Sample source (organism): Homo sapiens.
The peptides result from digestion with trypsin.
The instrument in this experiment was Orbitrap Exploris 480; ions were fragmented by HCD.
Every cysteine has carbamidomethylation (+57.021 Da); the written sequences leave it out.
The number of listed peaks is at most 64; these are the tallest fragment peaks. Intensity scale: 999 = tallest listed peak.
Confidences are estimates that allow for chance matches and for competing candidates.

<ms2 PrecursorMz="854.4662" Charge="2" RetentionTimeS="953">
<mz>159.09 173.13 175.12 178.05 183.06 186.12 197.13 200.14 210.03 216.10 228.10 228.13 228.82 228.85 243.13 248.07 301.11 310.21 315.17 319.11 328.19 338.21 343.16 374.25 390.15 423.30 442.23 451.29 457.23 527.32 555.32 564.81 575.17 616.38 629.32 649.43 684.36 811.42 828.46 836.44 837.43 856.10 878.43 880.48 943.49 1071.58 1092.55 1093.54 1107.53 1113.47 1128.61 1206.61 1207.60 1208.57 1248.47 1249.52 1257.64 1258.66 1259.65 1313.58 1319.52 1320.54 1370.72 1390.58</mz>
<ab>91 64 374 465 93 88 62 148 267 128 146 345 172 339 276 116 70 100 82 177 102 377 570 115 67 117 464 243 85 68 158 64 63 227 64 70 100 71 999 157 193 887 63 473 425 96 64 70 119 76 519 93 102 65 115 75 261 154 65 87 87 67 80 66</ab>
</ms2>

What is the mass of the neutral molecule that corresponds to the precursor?
By the relation M = (m/z − 1.00728) × 2, M is 1706.918 Da.

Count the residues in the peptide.
Length: 15 residues.

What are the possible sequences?
[Gln->pyro-Glu]-QLILEGKDPDLEAKR
P(correct): 99%
Lower-ranked matches: none close

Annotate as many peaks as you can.
175.12 [y(1)]; 197.13 [a(2)]; 310.21 [a(3)]; 315.17 [int. EGK]; 338.21 [b(3)]; 374.25 [y(3)]; 423.30 [a(4)]; 451.29 [b(4)]; 564.81 [y(10) 2+]; 616.38 [y(5)]; 629.32 [y(11) 2+]; 828.46 [y(7)]; 880.48 [b(8)]; 943.49 [y(8)]; 1071.58 [y(9)]; 1092.55 [b(10)]; 1128.61 [y(10)]; 1257.64 [y(11)]; 1370.72 [y(12)]

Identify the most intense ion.
m/z 828.46 is identified as y(7), representing the last 7 residues (PDLEAKR), charge 1+.